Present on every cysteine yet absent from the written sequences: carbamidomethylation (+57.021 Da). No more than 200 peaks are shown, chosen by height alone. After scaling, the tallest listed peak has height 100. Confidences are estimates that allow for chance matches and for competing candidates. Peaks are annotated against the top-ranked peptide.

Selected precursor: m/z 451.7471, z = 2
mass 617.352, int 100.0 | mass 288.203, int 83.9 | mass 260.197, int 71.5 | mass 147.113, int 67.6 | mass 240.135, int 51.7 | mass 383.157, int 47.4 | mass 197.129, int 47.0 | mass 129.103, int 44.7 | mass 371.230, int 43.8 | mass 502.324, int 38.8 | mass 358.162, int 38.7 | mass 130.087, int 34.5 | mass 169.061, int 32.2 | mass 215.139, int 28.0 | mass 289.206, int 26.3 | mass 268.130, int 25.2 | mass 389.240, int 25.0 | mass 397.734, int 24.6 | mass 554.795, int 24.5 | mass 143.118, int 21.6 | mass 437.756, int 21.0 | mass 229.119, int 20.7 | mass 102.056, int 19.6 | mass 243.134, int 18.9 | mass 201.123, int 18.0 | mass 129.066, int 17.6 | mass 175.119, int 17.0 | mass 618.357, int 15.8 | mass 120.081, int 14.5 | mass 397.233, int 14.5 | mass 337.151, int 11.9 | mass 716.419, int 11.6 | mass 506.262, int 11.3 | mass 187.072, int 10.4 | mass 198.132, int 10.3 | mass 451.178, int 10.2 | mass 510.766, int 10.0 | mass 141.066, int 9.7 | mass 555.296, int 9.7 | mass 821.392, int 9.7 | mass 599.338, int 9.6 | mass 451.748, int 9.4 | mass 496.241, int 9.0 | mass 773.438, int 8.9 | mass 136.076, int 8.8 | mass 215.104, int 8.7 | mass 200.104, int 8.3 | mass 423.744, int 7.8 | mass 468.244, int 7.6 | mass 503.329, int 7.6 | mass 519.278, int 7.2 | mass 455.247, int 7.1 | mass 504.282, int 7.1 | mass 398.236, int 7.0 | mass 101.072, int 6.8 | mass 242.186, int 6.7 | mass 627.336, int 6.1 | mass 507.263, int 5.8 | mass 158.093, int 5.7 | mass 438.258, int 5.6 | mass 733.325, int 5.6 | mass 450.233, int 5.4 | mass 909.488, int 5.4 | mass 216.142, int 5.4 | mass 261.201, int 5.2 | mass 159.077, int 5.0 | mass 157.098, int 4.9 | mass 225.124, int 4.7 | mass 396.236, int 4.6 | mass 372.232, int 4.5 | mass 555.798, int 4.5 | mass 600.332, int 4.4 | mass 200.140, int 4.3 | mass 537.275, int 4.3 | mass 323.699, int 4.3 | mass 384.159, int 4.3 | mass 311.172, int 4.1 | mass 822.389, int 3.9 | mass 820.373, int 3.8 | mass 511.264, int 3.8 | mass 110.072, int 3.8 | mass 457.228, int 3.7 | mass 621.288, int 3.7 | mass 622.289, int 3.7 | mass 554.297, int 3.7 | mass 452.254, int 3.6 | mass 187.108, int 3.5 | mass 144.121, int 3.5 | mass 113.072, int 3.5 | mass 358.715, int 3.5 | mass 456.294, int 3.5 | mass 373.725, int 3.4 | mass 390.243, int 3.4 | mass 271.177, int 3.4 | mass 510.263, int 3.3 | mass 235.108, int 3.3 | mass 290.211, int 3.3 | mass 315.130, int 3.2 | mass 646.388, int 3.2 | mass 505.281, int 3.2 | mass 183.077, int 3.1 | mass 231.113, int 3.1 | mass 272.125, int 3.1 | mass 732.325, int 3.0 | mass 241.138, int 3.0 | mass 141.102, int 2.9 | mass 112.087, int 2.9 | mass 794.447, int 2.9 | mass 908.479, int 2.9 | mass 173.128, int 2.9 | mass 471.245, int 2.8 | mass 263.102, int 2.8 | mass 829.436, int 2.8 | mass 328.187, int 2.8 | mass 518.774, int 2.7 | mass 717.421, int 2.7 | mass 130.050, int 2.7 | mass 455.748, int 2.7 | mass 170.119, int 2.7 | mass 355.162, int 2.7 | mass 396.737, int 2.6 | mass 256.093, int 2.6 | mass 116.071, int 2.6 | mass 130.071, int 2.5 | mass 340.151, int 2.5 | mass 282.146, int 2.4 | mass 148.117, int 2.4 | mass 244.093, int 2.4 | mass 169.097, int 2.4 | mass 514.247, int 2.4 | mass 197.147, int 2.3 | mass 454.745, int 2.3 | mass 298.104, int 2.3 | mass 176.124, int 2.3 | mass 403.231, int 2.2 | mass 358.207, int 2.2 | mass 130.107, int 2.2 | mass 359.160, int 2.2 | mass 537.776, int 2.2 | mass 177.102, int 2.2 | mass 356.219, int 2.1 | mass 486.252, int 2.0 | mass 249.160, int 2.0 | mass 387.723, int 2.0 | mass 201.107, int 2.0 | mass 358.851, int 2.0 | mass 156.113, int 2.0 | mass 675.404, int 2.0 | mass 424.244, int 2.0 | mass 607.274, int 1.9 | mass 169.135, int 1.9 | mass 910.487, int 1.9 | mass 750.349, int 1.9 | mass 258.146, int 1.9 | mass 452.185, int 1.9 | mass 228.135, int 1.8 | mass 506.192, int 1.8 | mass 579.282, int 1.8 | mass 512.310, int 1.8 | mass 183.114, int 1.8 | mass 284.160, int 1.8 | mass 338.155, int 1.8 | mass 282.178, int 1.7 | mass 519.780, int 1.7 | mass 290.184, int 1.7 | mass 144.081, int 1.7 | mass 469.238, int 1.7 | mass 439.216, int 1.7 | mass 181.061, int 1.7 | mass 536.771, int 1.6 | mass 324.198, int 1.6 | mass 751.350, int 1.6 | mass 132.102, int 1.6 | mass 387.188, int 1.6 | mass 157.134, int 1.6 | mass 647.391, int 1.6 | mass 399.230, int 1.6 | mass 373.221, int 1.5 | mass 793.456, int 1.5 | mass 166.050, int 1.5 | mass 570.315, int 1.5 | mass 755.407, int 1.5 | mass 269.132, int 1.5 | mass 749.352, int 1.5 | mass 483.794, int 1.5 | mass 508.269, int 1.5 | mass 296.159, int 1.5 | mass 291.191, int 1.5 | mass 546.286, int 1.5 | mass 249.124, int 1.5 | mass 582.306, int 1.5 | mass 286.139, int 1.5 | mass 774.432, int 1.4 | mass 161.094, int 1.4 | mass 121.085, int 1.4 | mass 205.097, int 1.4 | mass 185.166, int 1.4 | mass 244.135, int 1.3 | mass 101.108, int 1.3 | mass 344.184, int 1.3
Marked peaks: 147.11: y_1 +K, 260.20: y_2 +I, 389.24: y_3 +E, 502.32: y_4 +L, 617.35: y_5 +D, 716.42: y_6 +V, 358.72: y_6++, 773.44: y_7 +G, 187.07: b_2 +EG, 286.14: b_3 +V, 514.25: b_5 +DL, 129.10: y_1-H2O, 130.09: y_1-NH3, 242.19: y_2-H2O, 371.23: y_3-H2O, 599.34: y_5-H2O, 169.06: b_2-H2O, 268.13: b_3-H2O, 383.16: b_4-H2O, 496.24: b_5-H2O, 102.06: a_1, 159.08: a_2, 258.15: a_3, 451.75: p++, 157.10: int(GV), 187.11: int(VD-CO), 201.12: int(DL-CO), 215.10: int(VD), 215.14: int(LE-CO), 225.12: int(LE-H2O), 229.12: int(DL), 243.13: int(LE), 272.13: int(GVD), 328.19: int(VDL), 340.15: int(DLE-H2O), 356.22: int(LEI), 358.16: int(DLE), 457.23: int(VDLE), 471.25: int(DLEI), 101.11: immonium K, 148.12: y_1 13C, 216.14: int(LE-CO) 13C, 244.14: int(LE) 13C, 261.20: y_2 13C, 269.13: b_3-H2O 13C, 372.23: y_3-H2O 13C, 384.16: b_4-H2O 13C, 390.24: y_3 13C, 452.25: p++ 13C, 503.33: y_4 13C, 618.36: y_5 13C, 717.42: y_6 13C
Call: EGVDLEIK, probability 0.99
Chemical formula: C39H67N9O15
Precursor mass error: +4.4 ppm
Matched intensity: 51%
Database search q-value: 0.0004

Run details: Enzyme: trypsin. The spectra come from Q Exactive, and fragmentation was by HCD.